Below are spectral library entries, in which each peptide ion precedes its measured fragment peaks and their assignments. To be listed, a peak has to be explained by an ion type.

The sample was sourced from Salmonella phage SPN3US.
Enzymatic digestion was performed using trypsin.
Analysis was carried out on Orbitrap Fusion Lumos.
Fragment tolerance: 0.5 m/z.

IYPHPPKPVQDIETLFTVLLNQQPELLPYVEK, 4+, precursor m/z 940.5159
120.1 | 25 Imm-F
136.1 | 21 Imm-Y
147.1 | 15 y1
249.2 | 16 a2
276.3 | 16 y2
356.2 | 21 b3-H2O
375.2 | 14 y3
511.3 | 13 b4
544.4 | 50 y9(2+)
635.3 | 100 y5
636.3 | 24 y5+i
748.4 | 28 y6
865.2 | 55 b15(2+)
980.2 | 63 b17-H2O(2+)
1029.7 | 36 b9
1038.6 | 24 b18(2+)
1087.6 | 69 y9
1088.6 | 49 y9+i
Posterior probability: 99%

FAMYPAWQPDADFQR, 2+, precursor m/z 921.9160
104.1 | 19 Imm-M
136.0 | 19 Imm-Y
159.1 | 19 Imm-W
175.1 | 27 y1
219.1 | 78 b2
303.3 | 8 y2
332.1 | 12 b3-H2O
350.2 | 40 b3
450.2 | 30 y3
485.2 | 14 a4
565.1 | 12 y4
636.3 | 34 y5
637.4 | 8 y5+i
665.8 | 15 y11(2+)
747.3 | 8 y12(2+)
831.3 | 9 y7-NH3
848.4 | 100 y7
976.4 | 15 y8
1162.5 | 12 y9
1330.5 | 41 y11
1331.4 | 16 y11+i
Posterior probability: 99%

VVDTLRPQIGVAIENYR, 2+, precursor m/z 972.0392
136.1 | 23 Imm-Y
157.2 | 16 y1-H2O
158.2 | 18 y1-NH3
171.1 | 38 a2
175.1 | 91 y1
199.2 | 30 b2
314.3 | 29 b3
321.3 | 31 y2-NH3
338.3 | 51 y2
397.3 | 22 b4-H2O
415.4 | 41 b4
435.3 | 38 y3-NH3
436.2 | 13 y3-NH3+i
452.3 | 100 y3
453.4 | 30 y3+i
510.4 | 20 b5-H2O
528.4 | 20 b5
667.4 | 17 b6-NH3
684.5 | 87 b6
685.5 | 49 b6+i
694.5 | 12 y5
765.3 | 54 y6 or y13(2+)
815.4 | 85 y14(2+)
921.5 | 31 y8
922.7 | 42 y16(2+)
1034.7 | 14 y9
1178.7 | 13 b11
1259.7 | 58 y11
Posterior probability: 99%

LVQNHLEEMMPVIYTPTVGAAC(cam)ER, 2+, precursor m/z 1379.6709
175.1 | 31 y1
341.2 | 11 b3
455.2 | 11 b4
464.2 | 16 y3
535.2 | 20 y4
564.3 | 51 a5
575.3 | 14 b5-NH3
592.3 | 80 b5
593.3 | 25 b5+i
606.2 | 10 y5
660.4 | 12 y12-H2O(2+)
663.3 | 35 y6
664.3 | 15 y6+i
677.4 | 28 a6
688.4 | 15 b6-NH3
705.3 | 81 b6
706.4 | 22 b6+i
762.3 | 15 y7
806.4 | 12 a7
834.4 | 48 b7
835.5 | 24 b7+i
935.4 | 6 a8
943.4 | 9 y9-NH3
946.5 | 7 b8-NH3
960.5 | 100 y9
961.4 | 46 y9+i
963.5 | 49 b8
964.3 | 29 b8+i
1061.5 | 38 y10
1062.4 | 18 y10+i
1077.4 | 12 b9-NH3
1094.5 | 59 b9
1095.5 | 40 b9+i
1197.6 | 6 a10
1224.5 | 34 y11
1225.5 | 66 b10
1226.5 | 29 b10+i
1337.6 | 12 y12
1338.7 | 6 y12+i
1533.7 | 28 y14
1664.9 | 6 y15
1665.8 | 6 y15+i
Posterior probability: 99%